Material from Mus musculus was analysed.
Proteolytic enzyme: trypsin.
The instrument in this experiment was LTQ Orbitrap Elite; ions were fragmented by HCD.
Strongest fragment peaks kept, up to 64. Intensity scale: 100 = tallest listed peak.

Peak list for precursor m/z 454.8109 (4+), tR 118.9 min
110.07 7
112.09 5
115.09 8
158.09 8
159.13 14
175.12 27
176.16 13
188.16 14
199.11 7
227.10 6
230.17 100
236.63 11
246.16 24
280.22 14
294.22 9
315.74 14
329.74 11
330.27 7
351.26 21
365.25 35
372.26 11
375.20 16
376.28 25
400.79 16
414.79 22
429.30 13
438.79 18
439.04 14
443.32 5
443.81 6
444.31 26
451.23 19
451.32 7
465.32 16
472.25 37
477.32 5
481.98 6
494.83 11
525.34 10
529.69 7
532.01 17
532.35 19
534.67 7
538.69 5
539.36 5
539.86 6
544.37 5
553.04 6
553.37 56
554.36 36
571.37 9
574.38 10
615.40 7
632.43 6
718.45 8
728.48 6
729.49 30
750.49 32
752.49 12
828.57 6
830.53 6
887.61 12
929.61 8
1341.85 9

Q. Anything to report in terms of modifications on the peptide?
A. Yes, modified as follows: a TMT 6/10/11-plex tag on the N-terminus, a TMT 6/10/11-plex tag on K1, a TMT 6/10/11-plex tag on K8 and a TMT 6/10/11-plex tag on K9.

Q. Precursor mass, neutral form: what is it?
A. The value is 1815.214 Da, the product of (m/z − 1.00728) and 4.

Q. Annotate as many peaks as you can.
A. 230.17 whole tag; 294.22 b(1)++; 329.74 b(2)++; 365.25 b(3)++; 376.28 y(1); 414.79 b(4)++; 444.31 y(4)++; 465.32 b(5)++; 494.83 y(5)++; 544.37 y(6)++; 571.37 y(7)-NH3++; 615.40 y(8)++; 828.57 b(4); 887.61 y(4); 929.61 b(5)

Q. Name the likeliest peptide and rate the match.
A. [TMT6plex]-K[TMT6plex]AAVTPGK[TMT6plex]K[TMT6plex], secure

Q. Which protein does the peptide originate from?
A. Nucleolin (Ncl, P09405), residues 80 to 88.

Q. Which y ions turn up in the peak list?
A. y1, y4, y5, y6 and y8.

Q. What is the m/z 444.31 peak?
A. m/z 444.31 corresponds to y(4)++, i.e. the last 4 residues (PGKK), charge 2+.

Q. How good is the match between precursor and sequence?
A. The calculated m/z is 454.8102, so the error is +1.5 ppm.